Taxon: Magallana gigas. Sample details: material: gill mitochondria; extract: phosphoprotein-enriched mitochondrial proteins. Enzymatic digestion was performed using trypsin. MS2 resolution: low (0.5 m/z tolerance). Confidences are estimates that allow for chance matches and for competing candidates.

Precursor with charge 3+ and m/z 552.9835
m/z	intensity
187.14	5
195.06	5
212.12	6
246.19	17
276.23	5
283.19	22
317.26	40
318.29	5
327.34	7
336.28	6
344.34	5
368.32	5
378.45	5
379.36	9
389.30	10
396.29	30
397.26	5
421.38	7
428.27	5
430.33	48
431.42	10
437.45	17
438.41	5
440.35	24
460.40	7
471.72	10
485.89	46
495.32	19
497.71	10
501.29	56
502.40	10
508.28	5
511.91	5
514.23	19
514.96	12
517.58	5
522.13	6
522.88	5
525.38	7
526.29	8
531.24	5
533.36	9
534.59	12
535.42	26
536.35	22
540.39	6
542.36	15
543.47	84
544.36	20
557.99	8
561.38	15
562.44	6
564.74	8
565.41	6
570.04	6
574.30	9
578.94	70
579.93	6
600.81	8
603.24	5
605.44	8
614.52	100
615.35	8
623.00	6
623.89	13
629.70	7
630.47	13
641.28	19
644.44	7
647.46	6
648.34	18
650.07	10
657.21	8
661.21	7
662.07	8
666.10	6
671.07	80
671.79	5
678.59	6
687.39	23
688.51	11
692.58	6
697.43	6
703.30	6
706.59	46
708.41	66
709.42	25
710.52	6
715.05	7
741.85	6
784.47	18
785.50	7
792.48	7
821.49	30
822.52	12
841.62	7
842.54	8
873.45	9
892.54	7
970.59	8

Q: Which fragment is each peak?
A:
y2 246.19
y3 317.26
b8 2+ 421.38
y4 430.33
y4 iso1 431.42
y9 2+ 437.45
b9 2+ 485.89
y5 501.29
y5 iso1 502.40
b10 2+ 514.23
y11 2+ 542.36
b5 574.30
b11 2+ 578.94
b12 2+ 614.52
y6 630.47
y13 2+ 647.46
b13 2+ 671.07
y7 687.39
y7 iso1 688.51
b14 2+ 706.59
b7 784.47
b7 iso1 785.50
b8 841.62
y9 873.45
b9 970.59

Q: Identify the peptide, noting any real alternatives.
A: LIHPIPIGEGEALAAR
How sure: near certain
Alternatives: nothing close

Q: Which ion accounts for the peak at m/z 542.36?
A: The peak at m/z 542.36 is y11 2+: the last 11 residues (PIGEGEALAAR), charge 2+.

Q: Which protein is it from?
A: Ankyrin-2 (CGI_10019530, K1Q086), residues 1269 to 1284; number of other genes with the same peptide: 1.

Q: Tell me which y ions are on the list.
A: y2, y3, y4, y5, y6, y7, y9, y11 and y13.

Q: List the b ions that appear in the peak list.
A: b5, b7, b8, b9, b10, b11, b12, b13 and b14.